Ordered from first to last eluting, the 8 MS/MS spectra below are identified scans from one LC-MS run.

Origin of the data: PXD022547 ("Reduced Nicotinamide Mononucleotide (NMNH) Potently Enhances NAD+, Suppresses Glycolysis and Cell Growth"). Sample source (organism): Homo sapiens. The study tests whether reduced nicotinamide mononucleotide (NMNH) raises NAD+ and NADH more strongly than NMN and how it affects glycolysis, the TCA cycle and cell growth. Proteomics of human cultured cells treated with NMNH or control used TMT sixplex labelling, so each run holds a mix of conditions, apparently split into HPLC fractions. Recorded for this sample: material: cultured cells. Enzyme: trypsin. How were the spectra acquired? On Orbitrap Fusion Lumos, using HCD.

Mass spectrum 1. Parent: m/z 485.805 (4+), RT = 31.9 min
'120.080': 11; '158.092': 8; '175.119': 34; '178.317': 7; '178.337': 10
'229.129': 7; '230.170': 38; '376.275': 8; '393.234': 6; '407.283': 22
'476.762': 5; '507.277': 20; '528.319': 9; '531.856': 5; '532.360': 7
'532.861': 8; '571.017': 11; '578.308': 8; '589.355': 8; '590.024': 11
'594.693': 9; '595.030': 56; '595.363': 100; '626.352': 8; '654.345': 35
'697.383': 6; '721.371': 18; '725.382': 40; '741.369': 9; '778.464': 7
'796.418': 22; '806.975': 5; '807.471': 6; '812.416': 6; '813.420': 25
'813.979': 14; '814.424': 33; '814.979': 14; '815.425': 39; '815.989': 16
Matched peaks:
376.275 y1
407.283 y4+++
721.371 b5
120.080 imm F
230.170 tag ion
Match: (tmt)-GTFADK(tmt)EK(tmt)K(tmt)
Estimated probability: 0.90
Intensity explained: 13%

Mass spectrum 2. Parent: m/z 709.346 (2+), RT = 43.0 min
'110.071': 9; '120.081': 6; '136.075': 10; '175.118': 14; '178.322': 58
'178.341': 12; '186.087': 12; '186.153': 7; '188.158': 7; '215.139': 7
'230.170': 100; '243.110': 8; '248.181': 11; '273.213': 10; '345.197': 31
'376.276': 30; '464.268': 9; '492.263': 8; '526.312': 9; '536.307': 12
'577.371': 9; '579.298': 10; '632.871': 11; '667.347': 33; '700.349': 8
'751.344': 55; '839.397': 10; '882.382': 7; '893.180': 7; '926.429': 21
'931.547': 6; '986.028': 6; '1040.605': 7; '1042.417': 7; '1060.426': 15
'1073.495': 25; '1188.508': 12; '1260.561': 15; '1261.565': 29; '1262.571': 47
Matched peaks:
376.276 y1
536.307 y2
667.347 y3
839.397 y5
926.429 y6
1073.495 y7
345.197 b1
492.263 b2
579.298 b3
751.344 b5
882.382 b6
1042.417 b7
464.268 a2
120.081 imm F
230.170 tag ion
Match: (tmt)-DFSGDMC(cam)K(tmt)
Estimated probability: 0.99
Intensity explained: 51%

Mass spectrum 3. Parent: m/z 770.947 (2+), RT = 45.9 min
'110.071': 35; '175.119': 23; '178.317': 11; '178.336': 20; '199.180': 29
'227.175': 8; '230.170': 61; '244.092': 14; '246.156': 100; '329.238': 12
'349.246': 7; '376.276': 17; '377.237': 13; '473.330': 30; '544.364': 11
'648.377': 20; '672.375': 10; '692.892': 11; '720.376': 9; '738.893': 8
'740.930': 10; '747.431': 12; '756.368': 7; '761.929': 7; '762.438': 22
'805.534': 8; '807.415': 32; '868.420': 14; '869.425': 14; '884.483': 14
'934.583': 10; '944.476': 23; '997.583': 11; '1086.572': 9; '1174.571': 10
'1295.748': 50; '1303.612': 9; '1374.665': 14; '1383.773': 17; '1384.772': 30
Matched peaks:
175.119 y1
246.156 y2
377.237 b1
805.534 b3
934.583 b4
1295.748 b7
648.377 b7++
349.246 a1
761.929 prec-H2O++
762.438 prec-NH3++
230.170 tag ion
Match: (tmt)-FAK(tmt)EFVDAR
Estimated probability: 0.98
Intensity explained: 42%

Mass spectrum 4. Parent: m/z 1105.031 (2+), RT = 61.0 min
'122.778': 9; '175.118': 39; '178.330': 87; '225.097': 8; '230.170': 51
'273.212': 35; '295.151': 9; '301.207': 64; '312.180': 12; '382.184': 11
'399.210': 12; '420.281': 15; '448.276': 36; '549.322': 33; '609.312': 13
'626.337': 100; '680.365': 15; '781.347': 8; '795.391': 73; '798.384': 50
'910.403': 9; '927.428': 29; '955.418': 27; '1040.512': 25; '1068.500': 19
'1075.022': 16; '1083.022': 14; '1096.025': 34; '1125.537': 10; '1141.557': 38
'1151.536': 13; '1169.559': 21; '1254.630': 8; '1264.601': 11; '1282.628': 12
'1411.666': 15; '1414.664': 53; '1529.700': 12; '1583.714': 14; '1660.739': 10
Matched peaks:
175.118 y1
312.180 y2
399.210 y3
626.337 y5
798.384 y7
927.428 y8
1040.512 y9
1141.557 y10
1254.630 y11
1414.664 y12
1529.700 y13
1660.739 y14
301.207 b1
448.276 b2
549.322 b3
680.365 b4
795.391 b5
955.418 b6
1068.500 b7
1169.559 b8
1282.628 b9
1411.666 b10
1583.714 b12
295.151 y2-NH3
382.184 y3-NH3
609.312 y5-NH3
910.403 y8-NH3
1151.536 b8-H2O
273.212 a1
420.281 a2
1096.025 prec-H2O++
225.097 internal-SH
230.170 tag ion
Match: (tmt)-AFTMDC(cam)ITLEGDQVSHR
Estimated probability: 0.99
Intensity explained: 85%

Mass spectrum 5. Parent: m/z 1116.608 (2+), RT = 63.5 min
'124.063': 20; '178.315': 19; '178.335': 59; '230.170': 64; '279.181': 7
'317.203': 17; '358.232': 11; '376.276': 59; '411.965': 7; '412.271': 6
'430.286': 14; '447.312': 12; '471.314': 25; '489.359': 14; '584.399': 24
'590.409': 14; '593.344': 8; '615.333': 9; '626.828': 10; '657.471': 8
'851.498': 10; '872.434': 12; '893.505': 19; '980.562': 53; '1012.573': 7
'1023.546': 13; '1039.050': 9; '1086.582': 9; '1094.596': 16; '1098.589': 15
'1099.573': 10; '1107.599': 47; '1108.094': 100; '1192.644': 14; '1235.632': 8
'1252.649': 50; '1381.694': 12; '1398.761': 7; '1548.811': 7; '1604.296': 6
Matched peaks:
376.276 y1
489.359 y2
590.409 y3
980.562 y6
1192.644 y8
317.203 b1
430.286 b2
593.344 b3
893.505 b6
1252.649 b9
626.828 b9++
1381.694 b10
872.434 b13++
412.271 b2-H2O
1023.546 b7-NH3
1235.632 b9-NH3
1107.599 prec-H2O++
1108.094 prec-NH3++
230.170 tag ion
Match: (tmt)-SIYGSRFPDENFTLK(tmt)
Estimated probability: 0.99
Intensity explained: 64%

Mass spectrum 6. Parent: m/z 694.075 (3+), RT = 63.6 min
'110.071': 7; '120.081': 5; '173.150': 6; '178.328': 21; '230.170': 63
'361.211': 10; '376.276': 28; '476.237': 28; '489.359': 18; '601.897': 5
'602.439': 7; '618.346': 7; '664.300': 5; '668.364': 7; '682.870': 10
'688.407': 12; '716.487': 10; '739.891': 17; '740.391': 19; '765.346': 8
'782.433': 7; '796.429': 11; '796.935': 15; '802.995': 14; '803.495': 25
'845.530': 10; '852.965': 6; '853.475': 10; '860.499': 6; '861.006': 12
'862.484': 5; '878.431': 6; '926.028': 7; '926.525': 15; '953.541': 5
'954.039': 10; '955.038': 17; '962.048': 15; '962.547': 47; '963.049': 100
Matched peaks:
376.276 y1
489.359 y2
602.439 y3
716.487 y4
845.530 y5
601.897 y6++
802.995 y10++
361.211 b1
476.237 b2
664.300 b4
765.346 b5
878.431 b6
618.346 b7++
682.870 b8++
739.891 b9++
796.429 b10++
230.170 tag ion
740.391 b9++ isotope
796.935 b10++ isotope
803.495 y10++ isotope
Match: (tmt)-MDGMTIK(tmt)ENIIK(tmt)
Estimated probability: 0.99
Intensity explained: 50%

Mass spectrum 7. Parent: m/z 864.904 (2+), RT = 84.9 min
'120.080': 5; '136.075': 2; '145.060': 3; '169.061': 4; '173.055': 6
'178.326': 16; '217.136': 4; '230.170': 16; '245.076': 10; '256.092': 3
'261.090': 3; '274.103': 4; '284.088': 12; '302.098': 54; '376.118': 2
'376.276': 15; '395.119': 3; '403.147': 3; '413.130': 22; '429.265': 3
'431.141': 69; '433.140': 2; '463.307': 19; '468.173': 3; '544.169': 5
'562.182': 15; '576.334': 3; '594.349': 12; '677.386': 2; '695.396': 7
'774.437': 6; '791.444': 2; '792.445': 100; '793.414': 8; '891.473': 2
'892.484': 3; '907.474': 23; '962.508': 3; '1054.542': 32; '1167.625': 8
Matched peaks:
376.276 y1
463.307 y2
594.349 y3
695.396 y4
792.445 y5
907.474 y6
1054.542 y7
1167.625 y8
302.098 b3
431.141 b4
562.182 b5
576.334 y3-H2O
677.386 y4-H2O
774.437 y5-H2O
169.061 b2-H2O
284.088 b3-H2O
413.130 b4-H2O
544.169 b5-H2O
274.103 a3
403.147 a4
145.060 internal-GD-CO
173.055 internal-GD
245.076 internal-DE
261.090 internal-EM
376.118 internal-DEM
433.140 internal-GDEM
120.080 imm F
230.170 tag ion
Match: (ac)-SGDEMIFDPTMSK(tmt)
Estimated probability: 0.99
Intensity explained: 90%

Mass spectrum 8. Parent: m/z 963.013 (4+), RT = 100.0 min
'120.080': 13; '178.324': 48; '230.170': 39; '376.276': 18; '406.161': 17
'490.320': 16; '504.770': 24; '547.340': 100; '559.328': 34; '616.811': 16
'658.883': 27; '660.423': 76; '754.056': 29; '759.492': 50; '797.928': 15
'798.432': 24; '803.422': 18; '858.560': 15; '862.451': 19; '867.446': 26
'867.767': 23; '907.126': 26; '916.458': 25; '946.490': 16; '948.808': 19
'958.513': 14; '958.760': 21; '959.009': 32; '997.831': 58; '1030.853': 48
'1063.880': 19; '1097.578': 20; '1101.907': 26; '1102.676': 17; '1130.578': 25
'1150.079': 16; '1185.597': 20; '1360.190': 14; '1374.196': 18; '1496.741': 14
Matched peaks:
376.276 y1
490.320 y2
547.340 y3
660.423 y4
759.492 y5
858.560 y6
1102.676 y8
1097.578 y26+++
559.328 b3
616.811 b8++
803.422 b11++
946.490 b14++
1130.578 b17++
754.056 b17+++
916.458 b21+++
948.808 b22+++
997.831 b23+++
1030.853 b24+++
1063.880 b25+++
958.513 prec-H2O++++
958.760 prec-NH3++++
120.080 imm F
230.170 tag ion
959.009 prec-NH3++++ isotope
Match: (tmt)-TLDSWRDEFLIQASPRDPENFPFVVLGNK(tmt)
Estimated probability: 0.99
Intensity explained: 67%